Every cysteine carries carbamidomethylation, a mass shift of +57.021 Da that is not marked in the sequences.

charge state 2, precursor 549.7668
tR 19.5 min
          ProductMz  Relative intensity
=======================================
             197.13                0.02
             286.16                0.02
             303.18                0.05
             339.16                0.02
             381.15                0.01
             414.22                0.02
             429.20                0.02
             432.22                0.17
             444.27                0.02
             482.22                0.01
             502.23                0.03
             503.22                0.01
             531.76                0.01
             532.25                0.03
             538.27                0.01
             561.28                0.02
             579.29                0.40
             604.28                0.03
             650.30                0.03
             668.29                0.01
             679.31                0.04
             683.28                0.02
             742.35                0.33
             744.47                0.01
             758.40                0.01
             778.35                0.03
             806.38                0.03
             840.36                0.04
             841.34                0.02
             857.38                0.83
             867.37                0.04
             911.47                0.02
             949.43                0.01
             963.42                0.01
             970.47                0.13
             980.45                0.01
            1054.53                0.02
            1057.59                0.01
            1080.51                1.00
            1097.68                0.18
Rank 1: QLDYFEQR, probability 99%
Modified residues: none
Bond coverage: 6 of 7
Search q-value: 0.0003
Peaks accounted for:
ion	m/z
y6	857.38
y4	579.29
y5	742.35
y3	432.22
y7	970.47
y2	303.18
y6-NH3	840.36
b6-H2O	778.35
b4-H2O	502.23
y6++	429.20
y4-H2O	561.28

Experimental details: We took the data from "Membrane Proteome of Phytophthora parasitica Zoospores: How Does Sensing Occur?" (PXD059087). The sample was taken from Phytophthora nicotianae. The sample: material: zoospore flagella membrane fraction; time: zoospore stage; medium: V8 liquid medium, then 2% water agar for 7 days, zoospores released in water; extract: membrane-enriched (Mem-PER), SDS-PAGE gel band in-gel tryptic digest. The protease here was trypsin. The spectra were recorded on timsTOF Pro.